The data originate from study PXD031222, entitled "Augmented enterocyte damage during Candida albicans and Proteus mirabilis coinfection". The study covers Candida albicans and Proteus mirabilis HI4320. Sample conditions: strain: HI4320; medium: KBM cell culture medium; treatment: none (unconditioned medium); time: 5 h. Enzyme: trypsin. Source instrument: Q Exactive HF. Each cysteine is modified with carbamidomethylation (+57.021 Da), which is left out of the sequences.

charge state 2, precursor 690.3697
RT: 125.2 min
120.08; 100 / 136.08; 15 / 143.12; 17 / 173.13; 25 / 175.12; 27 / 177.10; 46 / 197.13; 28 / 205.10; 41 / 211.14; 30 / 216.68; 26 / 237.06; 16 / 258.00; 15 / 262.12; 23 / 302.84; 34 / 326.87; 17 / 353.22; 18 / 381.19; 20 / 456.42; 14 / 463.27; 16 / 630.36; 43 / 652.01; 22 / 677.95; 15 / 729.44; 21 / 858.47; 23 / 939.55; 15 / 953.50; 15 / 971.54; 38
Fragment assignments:
m/z 120.08: F immonium
m/z 175.12: y1
m/z 177.10: a2
m/z 205.10: b2
m/z 262.12: b3
m/z 630.36: y6
m/z 729.44: y7
m/z 858.47: y8
m/z 971.54: y9
Call: GFGFIEVGTVTPR
Estimated probability: 99%
Mass error: +0.3 ppm; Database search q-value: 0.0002; Protein: Dihydroorotate dehydrogenase (quinone) (pyrD, B4EVC3); Location: 78-90; Neutral mass: 1378.725 Da; Termini: one end was not made by the enzyme; Residues the ladder does not order: G1-F2, G8-P12